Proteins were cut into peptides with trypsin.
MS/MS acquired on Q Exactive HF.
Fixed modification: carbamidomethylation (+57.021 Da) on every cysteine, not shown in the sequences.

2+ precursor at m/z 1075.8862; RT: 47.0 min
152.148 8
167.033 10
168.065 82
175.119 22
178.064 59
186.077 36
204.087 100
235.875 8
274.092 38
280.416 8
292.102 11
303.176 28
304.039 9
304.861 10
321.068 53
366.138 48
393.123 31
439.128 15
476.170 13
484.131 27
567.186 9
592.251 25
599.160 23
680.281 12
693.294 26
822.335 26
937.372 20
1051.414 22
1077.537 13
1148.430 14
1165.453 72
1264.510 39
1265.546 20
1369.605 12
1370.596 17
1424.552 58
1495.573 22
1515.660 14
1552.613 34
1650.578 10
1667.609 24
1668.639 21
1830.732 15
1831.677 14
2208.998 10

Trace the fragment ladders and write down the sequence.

Neutral mass 2149.758 Da (precursor m/z 1075.8862, 2+).

Starting from water plus a proton (19.018), the y series reads from the C-terminus:
y1 175.119: +156.101 = R
y2 303.176: +128.057 = Q
y4 592.251: +289.075 = a gap that fits C(+57.02) + E (order open)
y5 693.294: +101.043 = T
y6 822.335: +129.041 = E
y7 937.372: +115.037 = D
y8 1051.414: +114.042 = N
y9 1165.453: +114.039 = N
y10 1264.510: +99.057 = V
y11 1424.552: +160.042 = C(+57.02)
y12 1495.573: +71.021 = A
y13 1552.613: +57.040 = G
Delta mass, final y ion to intact peptide (MH+): 598.15 = a gap, not read here

b ladder (N-terminus first), start = proton (1.007):
b2 321.068: +320.061 = a mass that would fit C(+57.02) + C(+57.02)
b3 484.131: +163.063 = Y
b4 599.160: +115.029 = D

Partial sequence: <gap 320.061>YDGACVNNDET<gap 289.075>QR.

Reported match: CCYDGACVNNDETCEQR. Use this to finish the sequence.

320.061 Da is C(cam)C(cam), whose residues add up to 320.061.
289.075 Da is C(cam)E, whose residues add up to 289.073.
The peptide's calculated mass is 2149.756 Da.

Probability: 0.99
Fragment ions: 175.119 -> y1, 303.176 -> y2, 592.251 -> y4, 693.294 -> y5, 822.335 -> y6, 937.372 -> y7, 1051.414 -> y8, 1165.453 -> y9, 1264.510 -> y10, 1424.552 -> y11, 1495.573 -> y12, 1552.613 -> y13, 1667.609 -> y14, 321.068 -> b2, 484.131 -> b3, 599.160 -> b4, 1148.430 -> y9-NH3, 439.128 -> internal-CYD